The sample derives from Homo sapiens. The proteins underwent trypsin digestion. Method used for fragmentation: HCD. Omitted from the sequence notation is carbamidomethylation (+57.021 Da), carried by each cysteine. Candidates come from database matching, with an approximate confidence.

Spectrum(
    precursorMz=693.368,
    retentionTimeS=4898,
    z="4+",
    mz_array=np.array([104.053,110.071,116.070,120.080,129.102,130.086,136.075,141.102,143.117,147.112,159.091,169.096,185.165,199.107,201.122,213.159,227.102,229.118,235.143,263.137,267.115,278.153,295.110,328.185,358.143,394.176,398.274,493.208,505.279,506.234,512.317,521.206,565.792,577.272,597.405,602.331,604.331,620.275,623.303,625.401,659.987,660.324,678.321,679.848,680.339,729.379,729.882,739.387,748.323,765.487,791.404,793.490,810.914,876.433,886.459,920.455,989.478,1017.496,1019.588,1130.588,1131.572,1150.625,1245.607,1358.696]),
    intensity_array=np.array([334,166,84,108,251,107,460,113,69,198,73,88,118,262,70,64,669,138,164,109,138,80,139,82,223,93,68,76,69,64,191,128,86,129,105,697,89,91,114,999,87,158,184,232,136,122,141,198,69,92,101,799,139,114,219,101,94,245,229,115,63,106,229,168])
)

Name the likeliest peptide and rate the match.
KGVIGGLPAPEMYVIDLMFHPGGLMK
Estimated confidence: near certain

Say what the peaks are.
mz,ion
104.05,immonium M
110.07,immonium H
120.08,immonium F
129.10,y1-H2O
130.09,y1-NH3
136.08,immonium Y
147.11,y1
169.10,b2-NH3
185.17,int(VI-CO)
199.11,int(PE-CO)
201.12,int(ID-CO)
213.16,int(VI)
227.10,int(PE)
229.12,int(ID)
235.14,int(YV-CO)
263.14,int(YV)
267.12,int(MY-CO)
278.15,y2
295.11,int(MY)
328.19,int(VID)
358.14,int(PEM)
394.18,int(MYV)
398.27,b4
505.28,y5
512.32,b6
521.21,int(PEMY)
565.79,y10 2+
597.41,a7
602.33,y6
620.28,int(PEMYV)
623.30,y11 2+
625.40,b7
659.99,y17 3+
660.32,y17 3+ iso1
679.85,y12 2+
729.38,y13 2+
729.88,y13 2+ iso1
739.39,y7
793.49,b9
810.91,y14 2+
876.43,y15 2+
886.46,y8
989.48,y17 2+
1017.50,y9
1019.59,b11
1130.59,y10
1150.63,b12
1245.61,y11
1358.70,y12